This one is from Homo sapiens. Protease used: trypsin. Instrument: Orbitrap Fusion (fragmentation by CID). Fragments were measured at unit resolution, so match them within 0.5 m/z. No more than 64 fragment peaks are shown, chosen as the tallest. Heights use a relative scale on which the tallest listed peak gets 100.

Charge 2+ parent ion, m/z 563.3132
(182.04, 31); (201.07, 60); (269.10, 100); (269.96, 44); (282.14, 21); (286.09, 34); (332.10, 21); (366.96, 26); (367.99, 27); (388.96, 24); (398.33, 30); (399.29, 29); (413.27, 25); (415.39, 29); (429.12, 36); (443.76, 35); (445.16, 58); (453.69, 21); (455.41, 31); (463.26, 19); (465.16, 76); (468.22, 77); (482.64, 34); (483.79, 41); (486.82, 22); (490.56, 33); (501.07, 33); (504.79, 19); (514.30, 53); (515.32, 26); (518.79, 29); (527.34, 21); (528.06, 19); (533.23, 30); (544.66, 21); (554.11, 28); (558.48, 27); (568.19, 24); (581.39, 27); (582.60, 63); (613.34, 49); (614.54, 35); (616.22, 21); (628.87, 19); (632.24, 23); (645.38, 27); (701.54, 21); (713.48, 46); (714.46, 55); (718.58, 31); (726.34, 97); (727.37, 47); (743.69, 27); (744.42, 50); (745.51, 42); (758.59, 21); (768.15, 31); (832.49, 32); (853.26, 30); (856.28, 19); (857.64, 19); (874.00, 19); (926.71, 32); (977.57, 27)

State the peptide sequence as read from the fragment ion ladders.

For the precursor at m/z 563.3132 in charge state 2+, the neutral mass is 1124.612 Da.

y fragments, read from the C-terminus, starting with one water and one proton (19.018):
y1 182.04: +163.02 = Y
y2 269.10: +87.06 = S
y 616.22: +347.12 = a gap of unknown composition
y 713.48: +97.26 = P
Last y ion to whole peptide (MH+): 412.14 = a gap of unknown composition

b-ion series, N-terminus onward, starting at 1.007 (a proton):
b2 201.07: +200.06 = tentatively A + E, or L/I + S, or T + V, order unknown
b4 413.27: +212.20 = tentatively D + P, or L/I + V, order unknown
b6 581.39: +168.12 = tentatively A + P, order unknown
b7 744.42: +163.03 = Y
b8 857.64: +113.22 = L/I
From the last b ion up to MH+ less water: 249.97 = tentatively H + L/I, or S + Y, order unknown

Between the cleavages of b 581.39 and y 616.22, by the precursor mass: 70.98 = A

Result: (200.06 Da)(212.20 Da)PAYLSY, incomplete where a mass is shown. Any L could be I.

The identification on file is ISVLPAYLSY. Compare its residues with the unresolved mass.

IS weighs 200.116, for the gap of 200.06.
VL weighs 212.152, for the gap of 212.20.
The peptide's calculated mass is 1124.612 Da.

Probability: 0.99
Marked peaks: 182.04 y(1)+, 201.07 b(2)+, 269.10 y(2)+, 282.14 b(3)-H2O+, 413.27 b(4)+, 554.11 p-H2O++, 581.39 b(6)+, 616.22 y(5)+, 713.48 y(6)+, 744.42 b(7)+, 857.64 b(8)+